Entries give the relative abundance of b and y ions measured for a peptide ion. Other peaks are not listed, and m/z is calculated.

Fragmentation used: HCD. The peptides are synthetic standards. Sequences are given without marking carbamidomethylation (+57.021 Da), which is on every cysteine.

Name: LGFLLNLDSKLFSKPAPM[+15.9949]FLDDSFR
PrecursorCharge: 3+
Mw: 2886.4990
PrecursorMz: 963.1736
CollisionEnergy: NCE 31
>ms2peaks
mass=171.113;height=56 <b2>
mass=175.119;height=79 <y1>
mass=318.181;height=999 <b3>
mass=322.187;height=22 <y2>
mass=409.219;height=298 <y3>
mass=431.265;height=458 <b4>
mass=524.246;height=213 <y4>
mass=544.349;height=96 <b5>
mass=572.261;height=502 <y9^2>
mass=607.779;height=25 <y10^2>
mass=639.273;height=50 <y5>
mass=656.306;height=266 <y11^2>
mass=658.392;height=69 <b6>
mass=720.353;height=91 <y12^2>
mass=752.357;height=71 <y6>
mass=763.869;height=49 <y13^2>
mass=771.476;height=65 <b7>
mass=837.403;height=85 <y14^2>
mass=873.003;height=33 <b16^2>
mass=886.503;height=29 <b8>
mass=893.945;height=45 <y15^2>
mass=899.426;height=100 <y7>
mass=973.535;height=29 <b9>
mass=1001.509;height=85 <y17^2>
mass=1059.022;height=79 <y18^2>
mass=1101.630;height=49 <b10>
mass=1115.564;height=62 <y19^2>
mass=1143.514;height=215 <y9>
mass=1214.714;height=58 <b11>
mass=1229.128;height=84 <y21^2>
mass=1285.670;height=27 <y22^2>
mass=1311.604;height=380 <y11>
mass=1361.783;height=58 <b12>
mass=1448.815;height=31 <b13>
mass=1526.731;height=27 <y13>
mass=1576.910;height=47 <b14>
mass=1673.799;height=26 <y14>
$$$$

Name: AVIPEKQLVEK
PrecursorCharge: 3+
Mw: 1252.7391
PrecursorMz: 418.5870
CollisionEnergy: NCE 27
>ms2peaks
mass=147.113;height=46 <y1>
mass=171.113;height=173 <b2>
mass=276.155;height=29 <y2>
mass=284.197;height=22 <b3>
mass=372.734;height=7 <y6^2>
mass=375.224;height=17 <y3>
mass=437.256;height=19 <y7^2>
mass=485.782;height=999 <y8^2>
mass=488.308;height=25 <y4>
mass=542.324;height=273 <y9^2>
mass=591.858;height=10 <y10^2>
mass=616.366;height=26 <y5>
mass=744.461;height=80 <y6>
mass=873.504;height=68 <y7>
mass=970.557;height=65 <y8>
$$$$

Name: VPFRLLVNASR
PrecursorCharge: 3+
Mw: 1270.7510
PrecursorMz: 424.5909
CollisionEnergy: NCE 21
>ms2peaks
mass=175.119;height=4 <y1>
mass=197.128;height=22 <b2>
mass=224.119;height=13 <y4^2>
mass=250.653;height=2 <b4^2>
mass=262.151;height=12 <y2>
mass=273.653;height=12 <y5^2>
mass=307.195;height=4 <b5^2>
mass=333.188;height=28 <y3>
mass=363.737;height=70 <b6^2>
mass=413.271;height=27 <b7^2>
mass=447.231;height=124 <y4>
mass=464.788;height=15 <y8^2>
mass=470.292;height=7 <b8^2>
mass=500.298;height=3 <b4>
mass=505.811;height=3 <b9^2>
mass=538.322;height=281 <y9^2>
mass=546.299;height=52 <y5>
mass=586.849;height=999 <y10^2>
mass=613.382;height=9 <b5>
mass=659.383;height=3 <y6>
mass=726.466;height=50 <b6>
mass=772.468;height=2 <y7>
mass=825.535;height=8 <b7>
$$$$

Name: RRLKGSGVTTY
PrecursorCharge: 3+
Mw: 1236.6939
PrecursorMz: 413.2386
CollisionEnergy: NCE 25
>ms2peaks
mass=182.081;height=666 <y1>
mass=283.129;height=371 <y2>
mass=378.235;height=26 <b7^2>
mass=384.177;height=22 <y3>
mass=427.770;height=344 <b8^2>
mass=478.293;height=781 <b9^2>
mass=528.817;height=999 <b10^2>
$$$$

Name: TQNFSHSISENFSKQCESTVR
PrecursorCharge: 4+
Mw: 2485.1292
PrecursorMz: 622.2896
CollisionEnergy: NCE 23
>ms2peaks
mass=175.119;height=28 <y1>
mass=230.114;height=315 <b2>
mass=344.156;height=16 <b3>
mass=358.162;height=15 <b6^2>
mass=375.235;height=18 <y3>
mass=401.678;height=30 <b7^2>
mass=440.203;height=24 <y7^2>
mass=458.220;height=24 <b8^2>
mass=462.267;height=32 <y4>
mass=491.225;height=13 <b4>
mass=501.736;height=31 <b9^2>
mass=524.575;height=14 <y13^3>
mass=547.767;height=70 <y9^2>
mass=562.270;height=13 <y14^3>
mass=566.257;height=39 <b10^2>
mass=591.310;height=46 <y5>
mass=621.301;height=103 <y10^2>
mass=623.278;height=27 <b11^2>
mass=636.967;height=32 <y16^3>
mass=665.978;height=88 <y17^3>
mass=678.322;height=150 <y11^2>
mass=715.001;height=105 <y18^3>
mass=715.316;height=109 <b6>
mass=742.844;height=73 <y12^2>
mass=751.340;height=47 <y6>
mass=753.015;height=999 <y19^3>
mass=786.360;height=271 <y13^2>
mass=795.701;height=56 <y20^3>
mass=804.376;height=35 <b14^2>
mass=842.902;height=48 <y14^2>
mass=879.399;height=36 <y7>
mass=886.418;height=67 <y15^2>
mass=915.432;height=27 <b8>
$$$$

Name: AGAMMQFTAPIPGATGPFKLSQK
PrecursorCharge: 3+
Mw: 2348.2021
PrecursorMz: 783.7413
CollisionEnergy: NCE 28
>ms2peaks
mass=147.113;height=102 <y1>
mass=200.103;height=177 <b3>
mass=331.143;height=208 <b4>
mass=462.184;height=135 <b5>
mass=590.242;height=66 <b6>
mass=615.846;height=999 <y12^2>
mass=720.914;height=444 <y14^2>
mass=737.311;height=82 <b7>
mass=756.433;height=356 <y15^2>
mass=806.956;height=405 <y16^2>
mass=880.491;height=478 <y17^2>
mass=909.396;height=110 <b9>
mass=944.520;height=305 <y18^2>
mass=1005.573;height=92 <y9>
mass=1010.040;height=577 <y19^2>
mass=1075.560;height=102 <y20^2>
mass=1230.684;height=404 <y12>
$$$$

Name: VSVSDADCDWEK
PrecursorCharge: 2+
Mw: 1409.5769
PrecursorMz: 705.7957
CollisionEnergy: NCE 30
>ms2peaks
mass=147.113;height=58 <y1>
mass=187.108;height=388 <b2>
mass=276.155;height=41 <y2>
mass=286.176;height=17 <b3>
mass=462.235;height=130 <y3>
mass=563.211;height=17 <y9^2>
mass=577.262;height=79 <y4>
mass=612.745;height=40 <y10^2>
mass=737.292;height=176 <y5>
mass=852.319;height=224 <y6>
mass=923.356;height=285 <y7>
mass=1038.383;height=364 <y8>
mass=1125.415;height=999 <y9>
mass=1224.484;height=224 <y10>
mass=1311.516;height=190 <y11>
$$$$

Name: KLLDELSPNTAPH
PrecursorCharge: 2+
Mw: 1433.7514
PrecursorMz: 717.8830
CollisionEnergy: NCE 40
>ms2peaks
mass=156.077;height=872 <y1>
mass=242.186;height=59 <b2>
mass=253.130;height=999 <y2>
mass=318.659;height=5 <y6^2>
mass=324.167;height=64 <y3>
mass=355.270;height=82 <b3>
mass=400.232;height=6 <b7^2>
mass=425.214;height=44 <y4>
mass=470.297;height=43 <b4>
mass=539.257;height=10 <y5>
mass=599.340;height=28 <b5>
mass=636.310;height=102 <y6>
mass=712.424;height=36 <b6>
mass=723.342;height=39 <y7>
mass=799.456;height=70 <b7>
mass=836.426;height=11 <y8>
mass=965.469;height=8 <y9>
mass=1010.552;height=18 <b9>
mass=1080.496;height=9 <y10>
mass=1111.599;height=5 <b10>
mass=1182.636;height=10 <b11>
mass=1193.580;height=10 <y11>
$$$$

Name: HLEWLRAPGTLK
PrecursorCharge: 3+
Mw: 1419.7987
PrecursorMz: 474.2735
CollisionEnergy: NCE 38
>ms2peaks
mass=147.113;height=918 <y1>
mass=251.150;height=999 <b2>
mass=258.163;height=21 <y5^2>
mass=260.197;height=213 <y2>
mass=380.193;height=140 <b3>
mass=418.232;height=181 <b6^2>
mass=453.751;height=167 <b7^2>
mass=502.277;height=31 <b8^2>
mass=515.319;height=121 <y5>
mass=521.314;height=62 <y9^2>
mass=530.788;height=437 <b9^2>
mass=566.272;height=76 <b4>
mass=581.312;height=215 <b10^2>
mass=585.835;height=128 <y10^2>
mass=586.356;height=110 <y6>
mass=642.377;height=104 <y11^2>
mass=679.356;height=49 <b5>
mass=742.457;height=53 <y7>
mass=835.457;height=59 <b6>
mass=855.541;height=72 <y8>
mass=906.494;height=41 <b7>
mass=1041.620;height=114 <y9>
mass=1060.569;height=56 <b9>
mass=1161.616;height=55 <b10>
mass=1170.663;height=23 <y10>
$$$$

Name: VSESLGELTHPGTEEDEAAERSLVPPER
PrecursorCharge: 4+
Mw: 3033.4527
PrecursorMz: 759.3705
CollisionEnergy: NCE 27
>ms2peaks
mass=175.119;height=40 <y1>
mass=187.108;height=203 <b2>
mass=249.637;height=6 <y4^2>
mass=316.150;height=38 <b3>
mass=403.182;height=66 <b4>
mass=477.280;height=10 <y8^2>
mass=498.267;height=84 <y4>
mass=516.266;height=38 <b5>
mass=527.264;height=5 <b10^2>
mass=573.288;height=12 <b6>
mass=577.320;height=7 <y10^2>
mass=597.336;height=6 <y5>
mass=612.838;height=39 <y11^2>
mass=661.320;height=107 <y18^3>
mass=677.360;height=74 <y12^2>
mass=702.330;height=11 <b7>
mass=707.007;height=93 <y19^3>
mass=734.873;height=33 <y13^2>
mass=740.689;height=68 <y20^3>
mass=778.384;height=160 <y21^3>
mass=797.452;height=7 <y7>
mass=799.394;height=21 <y14^2>
mass=821.398;height=87 <y22^3>
mass=840.405;height=999 <y23^3>
mass=863.916;height=13 <y15^2>
mass=878.100;height=272 <y24^3>
mass=878.756;height=260 <b25^3>
mass=907.110;height=436 <y25^3>
mass=914.440;height=14 <y16^2>
mass=916.462;height=6 <b9>
mass=942.950;height=43 <y17^2>
mass=950.125;height=334 <y26^3>
mass=979.135;height=388 <y27^3>
mass=991.477;height=448 <y18^2>
mass=1053.521;height=9 <b10>
mass=1060.006;height=59 <y19^2>
mass=1110.530;height=37 <y20^2>
mass=1167.072;height=22 <y21^2>
mass=1219.570;height=6 <b23^2>
mass=1260.104;height=7 <y23^2>
$$$$